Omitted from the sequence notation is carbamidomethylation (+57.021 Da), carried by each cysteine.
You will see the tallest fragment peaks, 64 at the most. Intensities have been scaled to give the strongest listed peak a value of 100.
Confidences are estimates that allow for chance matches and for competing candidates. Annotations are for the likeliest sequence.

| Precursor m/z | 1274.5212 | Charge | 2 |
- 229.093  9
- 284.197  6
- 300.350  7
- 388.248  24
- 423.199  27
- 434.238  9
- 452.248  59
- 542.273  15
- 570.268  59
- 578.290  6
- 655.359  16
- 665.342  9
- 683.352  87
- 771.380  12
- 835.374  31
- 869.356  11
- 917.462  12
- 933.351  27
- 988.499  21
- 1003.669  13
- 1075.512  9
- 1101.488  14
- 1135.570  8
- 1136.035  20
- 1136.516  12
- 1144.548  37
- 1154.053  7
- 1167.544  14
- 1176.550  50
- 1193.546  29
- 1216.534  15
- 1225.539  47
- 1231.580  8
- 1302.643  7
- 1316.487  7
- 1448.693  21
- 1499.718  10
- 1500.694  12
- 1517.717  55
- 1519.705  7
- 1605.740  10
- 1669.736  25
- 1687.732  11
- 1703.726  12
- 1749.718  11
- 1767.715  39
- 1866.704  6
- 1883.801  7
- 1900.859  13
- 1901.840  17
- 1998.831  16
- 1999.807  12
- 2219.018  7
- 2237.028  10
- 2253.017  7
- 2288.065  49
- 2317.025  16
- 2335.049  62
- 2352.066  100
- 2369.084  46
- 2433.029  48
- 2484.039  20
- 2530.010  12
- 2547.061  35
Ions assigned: 452.248 -> y_4 | 933.351 -> y_8 | 423.199 -> b_4 | 570.268 -> b_5 +F | 683.352 -> b_6 +L | 917.462 -> b_8 +PH | 988.499 -> b_9 +A | 1448.693 -> b_14 | 388.248 -> y_4-CH4SO | 434.238 -> y_4-H2O | 578.290 -> y_6-H3PO4 | 835.374 -> y_8-H3PO4 | 869.356 -> y_8-CH4SO | 1767.715 -> y_17-H3PO4 | 2335.049 -> y_22-H3PO4 | 665.342 -> b_6-H2O | 1144.548 -> b_11-H2O | 1231.580 -> b_12-H2O | 1517.717 -> b_15-H3PO4 | 1998.831 -> b_19-H3PO4 | 542.273 -> a_5 | 655.359 -> a_6 | 1225.539 -> parent-H3PO4++
Proposed peptide: DGLHFLPHASSSAQS[Phospho]PCGS[Phospho]PGM[Oxidation]K[Label:2H(4)] (0.98)
Modifications: phosphorylation on S15, phosphorylation on S19, oxidation on M22 and a SILAC label on K23
Elemental formula: C100H152[2H]4N30O40P2S2
Mass error: +0.6 ppm
Explained intensity: 48%
Bonds covered: 8 of 22
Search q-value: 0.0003

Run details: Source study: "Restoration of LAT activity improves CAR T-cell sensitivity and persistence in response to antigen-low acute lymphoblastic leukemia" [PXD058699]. Sample from Homo sapiens. Proteins were subjected to digestion with trypsin. The instrument was Q Exactive HF-X. Processing: isotope clusters collapsed and converted to charge 1; other peaks left as measured.